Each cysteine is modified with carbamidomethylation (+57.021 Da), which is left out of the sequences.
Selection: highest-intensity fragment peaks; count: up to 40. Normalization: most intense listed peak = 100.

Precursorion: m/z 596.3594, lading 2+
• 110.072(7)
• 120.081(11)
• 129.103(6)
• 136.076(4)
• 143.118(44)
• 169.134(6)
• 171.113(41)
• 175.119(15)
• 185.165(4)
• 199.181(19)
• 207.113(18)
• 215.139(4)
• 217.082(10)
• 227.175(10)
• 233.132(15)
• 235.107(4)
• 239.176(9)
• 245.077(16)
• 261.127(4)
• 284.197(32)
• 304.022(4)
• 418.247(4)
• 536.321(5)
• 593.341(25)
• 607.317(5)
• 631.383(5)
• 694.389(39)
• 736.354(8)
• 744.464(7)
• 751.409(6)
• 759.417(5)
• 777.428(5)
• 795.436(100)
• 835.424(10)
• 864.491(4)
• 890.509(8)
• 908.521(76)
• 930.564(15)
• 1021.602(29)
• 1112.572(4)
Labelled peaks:
- 175.12: y1
- 536.32: y4
- 593.34: y5
- 694.39: y6
- 795.44: y7
- 908.52: y8
- 1021.60: y9
- 171.11: b2
- 284.20: b3
- 418.25: y3-NH3
- 777.43: y7-H2O
- 890.51: y8-H2O
- 143.12: a2
- 199.18: internal IL-CO
- 215.14: internal LT
- 227.18: internal IL
- 120.08: immonium F
Shortlist:
1. AVILTTGTFLR [99%]
PTMs: none; Elemental formula: C55H94N14O15; Monoisotopic mass: 1190.7023 Da; Intensity explained: 73%; Organism: Helicobacter cinaedi; Residues whose order the peaks leave open: A1-V2, T8-L10

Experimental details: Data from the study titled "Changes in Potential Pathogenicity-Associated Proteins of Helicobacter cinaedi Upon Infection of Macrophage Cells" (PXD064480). The specimen is from Helicobacter cinaedi CCUG 18818 = ATCC BAA-847. The sample: strain: ATCC BAA-847. The proteins had been digested by trypsin. The data come from Q Exactive HF.